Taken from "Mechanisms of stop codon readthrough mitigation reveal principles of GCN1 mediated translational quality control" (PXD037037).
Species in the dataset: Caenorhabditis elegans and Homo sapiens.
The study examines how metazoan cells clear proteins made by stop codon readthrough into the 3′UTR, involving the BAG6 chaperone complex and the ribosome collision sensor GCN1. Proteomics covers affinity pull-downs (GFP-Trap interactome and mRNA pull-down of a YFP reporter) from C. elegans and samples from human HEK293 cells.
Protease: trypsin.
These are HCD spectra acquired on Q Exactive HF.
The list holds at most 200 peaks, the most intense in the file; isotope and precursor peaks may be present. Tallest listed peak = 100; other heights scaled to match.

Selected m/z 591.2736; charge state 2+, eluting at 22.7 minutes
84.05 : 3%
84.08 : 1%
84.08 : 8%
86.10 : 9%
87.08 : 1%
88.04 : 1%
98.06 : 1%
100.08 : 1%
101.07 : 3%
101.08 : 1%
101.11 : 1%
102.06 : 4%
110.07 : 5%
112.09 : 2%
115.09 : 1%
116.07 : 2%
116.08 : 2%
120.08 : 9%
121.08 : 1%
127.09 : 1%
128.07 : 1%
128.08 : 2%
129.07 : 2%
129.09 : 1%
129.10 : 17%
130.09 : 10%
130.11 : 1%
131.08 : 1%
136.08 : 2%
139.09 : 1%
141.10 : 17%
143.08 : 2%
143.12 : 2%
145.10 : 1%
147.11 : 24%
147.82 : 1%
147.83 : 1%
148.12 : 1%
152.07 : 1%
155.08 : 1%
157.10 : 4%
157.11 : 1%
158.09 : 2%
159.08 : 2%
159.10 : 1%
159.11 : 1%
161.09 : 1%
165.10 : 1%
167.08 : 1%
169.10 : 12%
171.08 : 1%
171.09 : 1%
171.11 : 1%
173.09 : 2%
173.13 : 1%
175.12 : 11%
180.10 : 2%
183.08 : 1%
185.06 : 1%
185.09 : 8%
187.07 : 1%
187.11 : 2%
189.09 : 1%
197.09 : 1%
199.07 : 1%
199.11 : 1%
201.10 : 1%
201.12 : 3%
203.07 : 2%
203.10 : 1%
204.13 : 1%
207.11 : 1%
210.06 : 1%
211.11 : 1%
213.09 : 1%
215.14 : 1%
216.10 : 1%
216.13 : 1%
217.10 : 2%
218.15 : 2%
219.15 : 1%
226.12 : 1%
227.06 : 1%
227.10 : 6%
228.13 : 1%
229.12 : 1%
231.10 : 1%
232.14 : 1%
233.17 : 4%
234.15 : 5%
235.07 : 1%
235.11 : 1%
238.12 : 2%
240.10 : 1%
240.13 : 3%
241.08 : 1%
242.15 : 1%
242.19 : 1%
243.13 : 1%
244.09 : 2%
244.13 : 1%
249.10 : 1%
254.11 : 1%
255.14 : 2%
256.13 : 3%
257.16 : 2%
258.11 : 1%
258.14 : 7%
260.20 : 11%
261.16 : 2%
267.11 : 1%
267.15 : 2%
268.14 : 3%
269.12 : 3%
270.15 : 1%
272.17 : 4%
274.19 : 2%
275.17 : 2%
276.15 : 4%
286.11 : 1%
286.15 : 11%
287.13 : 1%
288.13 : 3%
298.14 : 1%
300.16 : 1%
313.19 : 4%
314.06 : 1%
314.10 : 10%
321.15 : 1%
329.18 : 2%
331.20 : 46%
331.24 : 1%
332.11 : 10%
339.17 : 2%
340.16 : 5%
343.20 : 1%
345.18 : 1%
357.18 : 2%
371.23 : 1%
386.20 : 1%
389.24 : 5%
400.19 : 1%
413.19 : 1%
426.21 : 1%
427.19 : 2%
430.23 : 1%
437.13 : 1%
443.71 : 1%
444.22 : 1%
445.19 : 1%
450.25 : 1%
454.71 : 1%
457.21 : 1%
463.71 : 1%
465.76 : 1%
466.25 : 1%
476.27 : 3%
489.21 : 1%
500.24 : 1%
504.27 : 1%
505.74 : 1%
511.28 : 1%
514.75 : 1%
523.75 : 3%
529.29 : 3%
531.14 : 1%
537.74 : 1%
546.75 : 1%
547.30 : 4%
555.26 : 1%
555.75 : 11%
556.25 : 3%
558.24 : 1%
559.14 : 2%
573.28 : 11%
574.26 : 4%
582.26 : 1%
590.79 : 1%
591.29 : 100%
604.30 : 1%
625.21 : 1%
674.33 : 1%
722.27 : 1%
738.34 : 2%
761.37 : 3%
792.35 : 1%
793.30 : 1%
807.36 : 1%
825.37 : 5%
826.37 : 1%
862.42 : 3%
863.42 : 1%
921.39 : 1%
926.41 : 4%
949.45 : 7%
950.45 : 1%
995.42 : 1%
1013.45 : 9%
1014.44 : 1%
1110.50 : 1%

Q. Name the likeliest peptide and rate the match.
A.
1. APSTSM(+15.99)SDIEK 99%

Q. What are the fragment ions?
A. 84.05 (imm(E-18)) | 84.08 (imm(K-17)) | 86.10 (imm(L/I)) | 88.04 (imm(D)) | 101.11 (imm(K)) | 102.06 (imm(E)) | 129.10 (y(1)-18) | 130.09 (y(1)-17) | 130.11 (y(1)-18 M+1) | 141.10 (a(2)) | 147.11 (y(1)) | 148.12 (y(1) M+1) | 169.10 (b(2)) | 228.13 (a(3)) | 238.12 (b(3)-18) | 256.13 (b(3)) | 258.14 (y(2)-18) | 276.15 (y(2)) | 339.17 (b(4)-18) | 371.23 (y(3)-18) | 389.24 (y(3)) | 413.19 (y(7)(2+)) | 437.13 (int. SM(+15.99)SD) | 445.19 (int. SDIE) | 454.71 (y(8)-18(2+)) | 463.71 (y(8)(2+)) | 504.27 (y(4)) | 523.75 (y(10)-64(2+)) | 546.75 (y(10)-18(2+)) | 555.75 (y(10)(2+)) | 556.25 (y(10)(2+) M+1) | 738.34 (y(6)) | 761.37 (y(7)-64) | 793.30 (b(8)) | 807.36 (y(7)-18) | 825.37 (y(7)) | 826.37 (y(7) M+1) | 862.42 (y(8)-64) | 863.42 (y(8)-64 M+1) | 926.41 (y(8)) | 949.45 (y(9)-64) | 1013.45 (y(9)) | 1014.44 (y(9) M+1) | 1110.50 (y(10))

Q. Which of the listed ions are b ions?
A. b2, b3 and b8.